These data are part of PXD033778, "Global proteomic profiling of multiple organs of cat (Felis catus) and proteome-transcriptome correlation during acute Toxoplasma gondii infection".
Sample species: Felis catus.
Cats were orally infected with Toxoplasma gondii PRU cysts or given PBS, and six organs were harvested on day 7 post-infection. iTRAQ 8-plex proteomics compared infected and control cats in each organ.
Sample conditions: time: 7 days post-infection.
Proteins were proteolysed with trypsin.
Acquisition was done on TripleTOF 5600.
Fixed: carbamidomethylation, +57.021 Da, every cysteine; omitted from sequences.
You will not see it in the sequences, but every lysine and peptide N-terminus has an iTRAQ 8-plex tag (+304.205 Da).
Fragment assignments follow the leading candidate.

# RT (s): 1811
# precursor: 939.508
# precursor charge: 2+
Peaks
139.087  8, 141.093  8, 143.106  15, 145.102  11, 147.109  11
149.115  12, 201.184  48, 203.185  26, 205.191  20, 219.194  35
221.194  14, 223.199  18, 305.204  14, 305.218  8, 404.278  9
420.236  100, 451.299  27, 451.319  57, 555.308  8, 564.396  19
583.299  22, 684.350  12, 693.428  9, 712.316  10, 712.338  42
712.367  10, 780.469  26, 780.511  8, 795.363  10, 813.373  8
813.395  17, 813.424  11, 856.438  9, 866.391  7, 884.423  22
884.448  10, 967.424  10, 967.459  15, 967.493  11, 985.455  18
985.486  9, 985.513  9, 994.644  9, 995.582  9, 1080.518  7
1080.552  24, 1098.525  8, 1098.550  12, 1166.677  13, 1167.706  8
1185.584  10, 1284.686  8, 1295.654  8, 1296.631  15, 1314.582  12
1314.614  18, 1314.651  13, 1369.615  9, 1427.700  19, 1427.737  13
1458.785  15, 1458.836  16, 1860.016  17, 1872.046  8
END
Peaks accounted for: 451.319 y1 +K, 564.396 y2 +I, 693.428 y3 +E, 780.469 y4 +S, 1166.677 y8, 1458.785 y10 +YE, 420.236 b1 +D, 583.299 b2 +Y, 712.338 b3 +E, 813.395 b4 +T, 884.423 b5 +A, 985.486 b6 +T, 1098.550 b7 +L, 1185.584 b8 +S, 1314.614 b9 +E, 1427.700 b10 +I, 795.363 b4-H2O, 967.459 b6-H2O, 1080.552 b7-H2O, 1296.631 b9-H2O, 555.308 a2, 684.350 a3
Sequence: DYETATLSEIK (prob. 0.90)
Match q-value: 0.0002 | Protein match: Actinin alpha 1 (ACTN1, A0ABI8ADT8) | Taxon: Felis catus | Measured neutral mass: 1877.001 Da | Order taken from the database: none